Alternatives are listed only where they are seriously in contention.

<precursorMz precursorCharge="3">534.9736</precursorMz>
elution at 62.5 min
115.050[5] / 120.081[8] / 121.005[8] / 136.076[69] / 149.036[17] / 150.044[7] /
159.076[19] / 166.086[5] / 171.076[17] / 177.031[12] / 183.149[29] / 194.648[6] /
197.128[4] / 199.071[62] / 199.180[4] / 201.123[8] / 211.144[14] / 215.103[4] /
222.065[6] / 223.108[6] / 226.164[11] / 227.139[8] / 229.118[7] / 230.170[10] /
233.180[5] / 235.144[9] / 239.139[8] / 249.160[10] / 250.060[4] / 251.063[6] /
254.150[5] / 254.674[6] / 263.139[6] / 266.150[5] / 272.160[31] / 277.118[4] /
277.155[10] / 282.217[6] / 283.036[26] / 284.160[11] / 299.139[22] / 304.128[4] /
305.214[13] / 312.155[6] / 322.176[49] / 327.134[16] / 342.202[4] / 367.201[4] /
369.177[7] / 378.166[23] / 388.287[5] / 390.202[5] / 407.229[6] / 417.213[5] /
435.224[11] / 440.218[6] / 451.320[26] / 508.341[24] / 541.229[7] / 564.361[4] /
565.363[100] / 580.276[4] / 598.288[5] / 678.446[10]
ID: SALYYVDLIGGK[+304.2071] - confident, 99%
Mods: a TMTpro tag on K12
Elemental formula: C69[13C]7H120N14[15N]2O21
Calculated monoisotopic mass: 1601.8989 Da
Error: +0.0 ppm
Intensity explained: 45%
Bonds covered: 8 of 11
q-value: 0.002
Organism: Homo sapiens
Precursor neutral mass: 1601.899 Da
Order not fixed by the main ion series: S1-A2, V6-L8
Fragment assignments: {"y1+": 451.320, "y1++": 226.164, "y2+": 508.341, "y2++": 254.674, "y3+": 565.363, "y4+": 678.446, "b2+": 159.076, "b3+": 272.160, "b4+": 435.224, "b5+": 598.288, "b3-H2O+": 254.150, "b4-H2O+": 417.213, "b5-H2O+": 580.276, "a4+": 407.229, "internal-DLI": 342.202, "internal-YVD": 378.166, "internal-LYY": 440.218, "internal-YYVD": 541.229, "imm(Y)": 136.076, "cleaved tag": 305.214}

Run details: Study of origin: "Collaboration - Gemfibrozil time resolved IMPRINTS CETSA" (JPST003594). Sample: Homo sapiens. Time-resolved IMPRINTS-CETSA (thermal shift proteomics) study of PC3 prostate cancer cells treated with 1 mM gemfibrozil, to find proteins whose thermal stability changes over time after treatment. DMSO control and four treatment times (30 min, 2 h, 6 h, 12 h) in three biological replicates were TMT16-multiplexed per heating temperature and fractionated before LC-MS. The sample: strain: PC3; fraction: 12. enzyme=trypsin. For these measurements the instrument was Q Exactive and fragmentation was done by HCD.